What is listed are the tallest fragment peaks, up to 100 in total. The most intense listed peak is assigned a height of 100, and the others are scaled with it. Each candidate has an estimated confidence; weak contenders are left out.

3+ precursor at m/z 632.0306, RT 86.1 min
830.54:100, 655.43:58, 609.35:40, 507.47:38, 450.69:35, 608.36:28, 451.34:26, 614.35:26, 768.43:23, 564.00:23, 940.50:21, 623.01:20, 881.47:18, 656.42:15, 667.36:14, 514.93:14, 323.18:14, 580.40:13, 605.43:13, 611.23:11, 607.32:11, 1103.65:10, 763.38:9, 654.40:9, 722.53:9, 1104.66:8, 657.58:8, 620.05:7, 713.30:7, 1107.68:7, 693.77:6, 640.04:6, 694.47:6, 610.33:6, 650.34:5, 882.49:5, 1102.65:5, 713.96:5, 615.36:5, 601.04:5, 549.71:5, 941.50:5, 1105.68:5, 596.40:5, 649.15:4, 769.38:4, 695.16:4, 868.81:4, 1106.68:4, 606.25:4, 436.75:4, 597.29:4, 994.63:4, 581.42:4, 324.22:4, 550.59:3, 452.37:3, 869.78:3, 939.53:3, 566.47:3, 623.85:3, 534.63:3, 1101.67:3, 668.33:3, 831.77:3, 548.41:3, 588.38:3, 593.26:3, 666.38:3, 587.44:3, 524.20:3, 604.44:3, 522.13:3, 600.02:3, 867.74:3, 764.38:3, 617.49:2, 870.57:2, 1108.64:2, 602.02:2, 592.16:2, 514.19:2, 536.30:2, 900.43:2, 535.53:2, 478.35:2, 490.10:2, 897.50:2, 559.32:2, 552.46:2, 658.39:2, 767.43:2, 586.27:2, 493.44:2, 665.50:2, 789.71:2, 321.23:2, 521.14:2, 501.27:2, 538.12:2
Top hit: [TMTpro]-SEELHIITSEK[TMTpro] 99%
PTMs: a TMTpro tag on the N-terminus and a TMTpro tag on K11; Theoretical neutral mass: 1893.0704 Da; Mass error: -0.2 ppm; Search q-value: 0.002; From protein: Centromere-associated protein E (CENPE, Q02224); Protein's organism: Homo sapiens; Precursor neutral mass: 1893.070 Da
Peak identities: b5++ = 450.69, y1 = 451.34, y1 isotope = 452.37, b6++ = 507.47, b7++ = 564.00, y2 = 580.40, y2 isotope = 581.42, b8-H2O++ = 605.43, y8++ = 623.01, y3 = 667.36, y3 isotope = 668.33, b10++ = 722.53, b4 = 763.38, b4 isotope = 764.38, y4 = 768.43, y4 isotope = 769.38, y5 = 881.47, b5 = 900.43, y6 = 994.63

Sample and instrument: Source species: Homo sapiens. The sample: strain: HEK293; material: streptavidin pulldown of cell lysate; extract: biotinylated proteins (BASU proximity labelling, streptavidin enrichment); mixed conditions: ZIKV sfRNA-BoxB or control RNA motif, Zika virus or mock infection. For digestion, trypsin was used. Instrument used: Q Exactive HF. Fragmentation used: CID. MS2 resolution: low (0.5 m/z tolerance).